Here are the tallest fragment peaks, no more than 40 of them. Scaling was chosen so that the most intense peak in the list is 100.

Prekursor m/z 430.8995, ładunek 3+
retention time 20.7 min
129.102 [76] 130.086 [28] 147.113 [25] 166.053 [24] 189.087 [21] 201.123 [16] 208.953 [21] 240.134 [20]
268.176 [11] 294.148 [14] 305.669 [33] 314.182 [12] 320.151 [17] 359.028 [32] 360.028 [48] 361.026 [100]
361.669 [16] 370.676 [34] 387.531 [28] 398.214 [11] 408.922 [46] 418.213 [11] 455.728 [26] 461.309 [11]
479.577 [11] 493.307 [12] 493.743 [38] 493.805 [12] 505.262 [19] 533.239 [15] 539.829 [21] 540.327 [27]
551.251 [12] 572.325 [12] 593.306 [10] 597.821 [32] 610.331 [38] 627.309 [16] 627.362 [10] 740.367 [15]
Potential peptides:
1. KRVQDLEQKM(ox) [90%]
Chemical formula: C53H95N17O18S; Precursor error: +0.4 ppm; Explained intensity: 17%; Cleavages seen: 4 of 9; From protein: Signal transducer and activator of transcription 3 (STAT3, P40763); Position in protein: 153-162; Species: Homo sapiens
Peaks accounted for:
129.102 [76](n/a) 130.086 [28](n/a) 147.113 [25](n/a) 166.053 [24](y1) 189.087 [21](n/a) 201.123 [16](n/a) 208.953 [21](n/a) 240.134 [20](n/a)
268.176 [11](b2-NH3) 294.148 [14](y2) 305.669 [33](b5-NH3²⁺) 314.182 [12](b5²⁺) 320.151 [17](n/a) 359.028 [32](n/a) 360.028 [48](n/a) 361.026 [100](n/a)
361.669 [16](n/a) 370.676 [34](n/a) 387.531 [28](n/a) 398.214 [11](n/a) 408.922 [46](n/a) 418.213 [11](n/a) 455.728 [26](n/a) 461.309 [11](n/a)
479.577 [11](n/a) 493.307 [12](n/a) 493.743 [38](n/a) 493.805 [12](n/a) 505.262 [19](n/a) 533.239 [15](y4-H2O) 539.829 [21](n/a) 540.327 [27](n/a)
551.251 [12](y4) 572.325 [12](n/a) 593.306 [10](n/a) 597.821 [32](n/a) 610.331 [38](b5-NH3) 627.309 [16](n/a) 627.362 [10](b5) 740.367 [15](n/a)

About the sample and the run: The origin of the sample is Homo sapiens. Sample conditions: extract: HLA-I bound peptides (immunoprecipitation). The samples were not digested with a protease. Spectra were acquired by HCD fragmentation; the instrument was Orbitrap Fusion Lumos.